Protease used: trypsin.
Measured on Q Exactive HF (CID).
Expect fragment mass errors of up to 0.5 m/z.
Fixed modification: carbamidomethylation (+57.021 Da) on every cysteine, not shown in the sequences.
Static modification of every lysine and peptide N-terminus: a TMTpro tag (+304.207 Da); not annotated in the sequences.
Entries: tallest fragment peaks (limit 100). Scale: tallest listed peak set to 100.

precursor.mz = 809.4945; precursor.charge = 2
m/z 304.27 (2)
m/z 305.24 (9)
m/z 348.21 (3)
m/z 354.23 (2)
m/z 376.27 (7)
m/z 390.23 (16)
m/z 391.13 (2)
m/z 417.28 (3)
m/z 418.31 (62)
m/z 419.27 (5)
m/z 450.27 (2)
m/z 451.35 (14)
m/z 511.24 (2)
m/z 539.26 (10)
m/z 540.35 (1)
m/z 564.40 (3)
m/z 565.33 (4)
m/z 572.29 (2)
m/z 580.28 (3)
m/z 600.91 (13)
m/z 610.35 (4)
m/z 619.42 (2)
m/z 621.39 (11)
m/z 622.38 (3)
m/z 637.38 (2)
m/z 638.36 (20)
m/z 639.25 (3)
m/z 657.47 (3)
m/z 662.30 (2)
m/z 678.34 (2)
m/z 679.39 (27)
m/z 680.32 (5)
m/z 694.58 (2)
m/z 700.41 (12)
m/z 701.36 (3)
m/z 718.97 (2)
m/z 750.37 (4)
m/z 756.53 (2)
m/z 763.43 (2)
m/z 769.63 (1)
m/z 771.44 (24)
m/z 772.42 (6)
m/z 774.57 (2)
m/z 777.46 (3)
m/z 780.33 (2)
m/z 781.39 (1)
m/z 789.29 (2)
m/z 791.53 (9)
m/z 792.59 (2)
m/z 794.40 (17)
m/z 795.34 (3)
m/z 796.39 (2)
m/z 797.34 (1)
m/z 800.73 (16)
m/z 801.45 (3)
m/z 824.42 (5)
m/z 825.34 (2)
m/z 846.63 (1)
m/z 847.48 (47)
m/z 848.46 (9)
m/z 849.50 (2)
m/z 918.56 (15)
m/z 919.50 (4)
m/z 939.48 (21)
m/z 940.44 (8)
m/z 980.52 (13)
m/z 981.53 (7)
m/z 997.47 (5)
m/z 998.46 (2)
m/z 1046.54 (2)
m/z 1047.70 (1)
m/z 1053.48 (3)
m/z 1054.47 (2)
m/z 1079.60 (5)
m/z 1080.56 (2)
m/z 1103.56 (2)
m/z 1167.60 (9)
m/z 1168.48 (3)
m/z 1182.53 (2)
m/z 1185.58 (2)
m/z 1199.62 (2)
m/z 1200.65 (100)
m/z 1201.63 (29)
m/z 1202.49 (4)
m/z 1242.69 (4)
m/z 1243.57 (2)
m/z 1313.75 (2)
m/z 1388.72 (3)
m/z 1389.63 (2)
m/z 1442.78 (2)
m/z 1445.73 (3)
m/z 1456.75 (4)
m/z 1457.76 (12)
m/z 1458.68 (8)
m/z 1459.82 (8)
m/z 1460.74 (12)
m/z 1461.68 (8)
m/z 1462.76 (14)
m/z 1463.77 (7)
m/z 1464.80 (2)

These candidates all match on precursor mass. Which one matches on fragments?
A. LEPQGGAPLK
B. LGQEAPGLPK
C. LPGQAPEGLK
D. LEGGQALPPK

Best fit: C
Ion matches (b and y): 10 for A, 7 for B, 17 for C and 6 for D.

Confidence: 0.99
Peak assignments: y1+ = 451.35 | y2+ = 564.40 | y3+ = 621.39 | y4+ = 750.37 | y5+ = 847.48 | y6+ = 918.56 | y9+ = 1200.65 | y9++ = 600.91 | b1+ = 418.31 | b4+ = 700.41 | b5+ = 771.44 | b7+ = 997.47 | b9+ = 1167.60 | b7-NH3+ = 980.52 | a1+ = 390.23 | p-H2O++ = 800.73 | b1+ M+1 = 419.27 | y3+ M+1 = 622.38 | b4+ M+1 = 701.36 | b5+ M+1 = 772.42 | y5+ M+1 = 848.46 | y6+ M+1 = 919.50 | b7-NH3+ M+1 = 981.53 | b7+ M+1 = 998.46 | b9+ M+1 = 1168.48 | y9+ M+1 = 1201.63